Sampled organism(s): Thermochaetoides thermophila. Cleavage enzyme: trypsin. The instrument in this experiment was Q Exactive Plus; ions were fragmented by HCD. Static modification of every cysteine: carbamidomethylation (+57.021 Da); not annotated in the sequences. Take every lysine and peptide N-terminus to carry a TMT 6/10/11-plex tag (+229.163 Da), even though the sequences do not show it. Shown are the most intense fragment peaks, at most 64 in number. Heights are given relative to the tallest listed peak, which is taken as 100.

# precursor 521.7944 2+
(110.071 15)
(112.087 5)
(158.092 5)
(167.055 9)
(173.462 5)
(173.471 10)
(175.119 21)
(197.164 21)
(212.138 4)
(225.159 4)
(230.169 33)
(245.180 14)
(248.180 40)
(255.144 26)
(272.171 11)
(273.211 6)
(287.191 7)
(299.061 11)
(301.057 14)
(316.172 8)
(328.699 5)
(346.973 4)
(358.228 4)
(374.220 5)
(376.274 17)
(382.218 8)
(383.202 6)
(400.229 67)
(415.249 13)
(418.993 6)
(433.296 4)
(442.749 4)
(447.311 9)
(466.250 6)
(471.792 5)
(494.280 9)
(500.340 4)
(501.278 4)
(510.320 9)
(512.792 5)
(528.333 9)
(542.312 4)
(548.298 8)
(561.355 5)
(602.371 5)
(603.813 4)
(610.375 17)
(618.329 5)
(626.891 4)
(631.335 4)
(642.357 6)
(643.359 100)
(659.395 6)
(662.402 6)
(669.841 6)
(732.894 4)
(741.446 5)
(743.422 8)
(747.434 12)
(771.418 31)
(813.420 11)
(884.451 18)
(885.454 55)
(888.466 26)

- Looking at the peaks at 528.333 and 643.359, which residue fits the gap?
  Between the peaks lies a gap of 115.026, matching aspartate (D), for which the residue mass is 115.027.

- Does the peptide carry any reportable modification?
  No, there is none to report.

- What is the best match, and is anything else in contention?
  {"GQLDQPR": 0.99}

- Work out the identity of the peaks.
  b4 643.359
y3 400.229
whole tag 230.169
b5 771.418
y2-NH3 255.144
y1 175.119
b2 415.249
y2 272.171
b3 528.333
b3-H2O 510.320
y3-H2O 382.218
a5 743.422
b1 287.191
y3-NH3 383.202
y1-NH3 158.092
Imm-R-NH3 112.087
prec-H2O 2+ 512.792
a3 500.340

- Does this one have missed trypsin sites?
  The peptide contains none.

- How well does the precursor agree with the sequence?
  Error -2.6 ppm vs. calculated m/z 521.7958.